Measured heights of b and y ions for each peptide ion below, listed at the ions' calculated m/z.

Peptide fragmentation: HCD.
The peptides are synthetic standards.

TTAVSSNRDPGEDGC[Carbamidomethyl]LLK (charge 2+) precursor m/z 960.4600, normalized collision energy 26
147.113 ... 0.09 = y1
260.197 ... 0.17 = y2
274.140 ... 0.05 = b3
373.281 ... 0.03 = y3
533.312 ... 0.03 = y4
590.333 ... 0.45 = y5
694.308 ... 0.04 = b14++
705.360 ... 0.07 = y6
730.844 ... 0.04 = y13++
774.323 ... 0.09 = b15++
830.865 ... 0.13 = b16++
859.412 ... 0.05 = y16++
887.407 ... 0.06 = b17++
891.424 ... 0.03 = y8
932.443 ... 0.95 = b9
988.477 ... 1.00 = y9
1215.560 ... 0.11 = b12
1330.587 ... 0.40 = b13
1547.639 ... 0.10 = b15
1660.723 ... 0.08 = b16
1773.807 ... 0.09 = b17

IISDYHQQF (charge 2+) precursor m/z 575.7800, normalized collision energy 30
166.086 ... 0.44 = y1
227.175 ... 0.37 = b2
314.207 ... 0.04 = b3
422.203 ... 0.04 = y3
559.262 ... 0.14 = y4
722.326 ... 0.23 = y5
729.357 ... 0.03 = b6
837.353 ... 0.07 = y6
924.385 ... 1.00 = y7
1037.469 ... 0.14 = y8

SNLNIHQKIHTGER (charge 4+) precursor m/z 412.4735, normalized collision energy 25
175.119 ... 0.12 = y1
202.082 ... 0.24 = b2
231.619 ... 0.03 = y4++
300.148 ... 0.08 = y5++
356.690 ... 0.03 = y6++
361.183 ... 0.08 = y3
369.200 ... 0.14 = y9+++
404.209 ... 0.09 = b7++
406.895 ... 0.31 = y10+++
420.738 ... 0.04 = y7++
444.909 ... 0.37 = y11+++
462.231 ... 0.19 = y4
482.604 ... 1.00 = y12+++
484.767 ... 0.10 = y8++
520.618 ... 0.35 = y13+++
553.297 ... 0.37 = y9++
599.290 ... 0.13 = y5
609.839 ... 0.12 = y10++
666.860 ... 0.12 = y11++
712.374 ... 0.04 = y6
840.469 ... 0.03 = y7
968.527 ... 0.01 = y8

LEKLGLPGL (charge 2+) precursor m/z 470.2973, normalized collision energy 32
132.102 ... 0.16 = y1
189.123 ... 0.05 = y2
243.134 ... 0.12 = b2
286.176 ... 1.00 = y3
371.229 ... 0.06 = b3
399.260 ... 0.03 = y4
484.313 ... 0.06 = b4
541.334 ... 0.21 = b5
654.419 ... 0.29 = b6
697.461 ... 0.31 = y7
808.493 ... 0.10 = b8
826.503 ... 0.16 = y8

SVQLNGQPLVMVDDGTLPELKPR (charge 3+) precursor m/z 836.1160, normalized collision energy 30
175.119 ... 0.08 = y1
187.108 ... 0.25 = b2
272.172 ... 0.21 = y2
315.166 ... 0.58 = b3
370.227 ... 0.08 = y6++
400.267 ... 0.11 = y3
428.250 ... 0.11 = b4
513.351 ... 0.07 = y4
542.293 ... 0.04 = b5
599.315 ... 0.06 = b6
670.364 ... 0.04 = y12++
727.373 ... 0.05 = b7
735.885 ... 0.11 = y13++
739.446 ... 0.55 = y6
785.419 ... 0.14 = y14++
852.530 ... 0.08 = y7
890.487 ... 1.00 = y16++
953.578 ... 0.03 = y8
954.517 ... 0.04 = y17++
983.027 ... 0.21 = y18++
1010.599 ... 0.22 = y9
1040.049 ... 0.27 = y19++
1096.591 ... 0.18 = y20++
1118.088 ... 0.06 = b21++
1125.626 ... 0.14 = y10
1240.653 ... 0.33 = y11
1339.722 ... 0.18 = y12
1470.762 ... 0.18 = y13
1569.830 ... 0.08 = y14
1779.967 ... 0.07 = y16

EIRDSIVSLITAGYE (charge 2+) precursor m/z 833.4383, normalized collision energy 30
148.060 ... 0.48 = y1
311.124 ... 1.00 = y2
368.145 ... 0.36 = y3
399.235 ... 0.05 = b3
407.227 ... 0.04 = b7++
439.182 ... 0.29 = y4
450.743 ... 0.19 = b8++
507.285 ... 0.32 = b9++
514.262 ... 0.04 = b4
540.230 ... 0.40 = y5
563.827 ... 0.19 = b10++
601.294 ... 0.04 = b5
614.351 ... 0.42 = b11++
649.869 ... 0.03 = b12++
653.314 ... 0.08 = y6
678.380 ... 0.18 = b13++
714.378 ... 0.22 = b6
766.398 ... 0.02 = y7
813.446 ... 0.57 = b7
853.430 ... 0.01 = y8
900.479 ... 0.41 = b8
1013.563 ... 0.90 = b9
1126.647 ... 0.87 = b10
1227.694 ... 0.31 = b11
1298.731 ... 0.33 = b12
1355.753 ... 0.62 = b13
1423.743 ... 0.01 = y13
1518.816 ... 0.02 = b14

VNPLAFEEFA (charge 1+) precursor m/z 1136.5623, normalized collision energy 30
214.119 ... 1.00 = b2
311.171 ... 0.69 = b3
424.255 ... 0.62 = b4
495.293 ... 0.86 = b5
642.361 ... 0.45 = b6
771.404 ... 0.16 = b7
900.446 ... 0.30 = b8
923.451 ... 0.34 = y8

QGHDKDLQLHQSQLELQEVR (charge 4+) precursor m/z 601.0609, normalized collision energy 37
175.119 ... 0.31 = y1
186.087 ... 0.01 = b2
266.148 ... 0.01 = y4++
274.187 ... 0.55 = y2
322.690 ... 0.04 = y5++
323.146 ... 0.06 = b3
341.151 ... 0.01 = b6++
391.532 ... 0.05 = b10+++
397.693 ... 0.02 = b7++
403.230 ... 0.42 = y3
434.218 ... 0.02 = b11+++
438.173 ... 0.04 = b4
463.229 ... 0.13 = b12+++
505.915 ... 0.02 = b13+++
531.289 ... 0.91 = y4
586.794 ... 0.15 = b10++
644.373 ... 1.00 = y5
650.823 ... 0.08 = b11++
694.339 ... 0.28 = b12++
758.369 ... 0.14 = b13++
773.415 ... 0.48 = y6
794.379 ... 0.03 = b7
814.911 ... 0.06 = b14++
879.432 ... 0.03 = b15++
886.499 ... 0.15 = y7
922.438 ... 0.02 = b8
1014.558 ... 0.02 = y8
1035.522 ... 0.03 = b9
1101.590 ... 0.03 = y9
1172.581 ... 0.03 = b10
1229.648 ... 0.01 = y10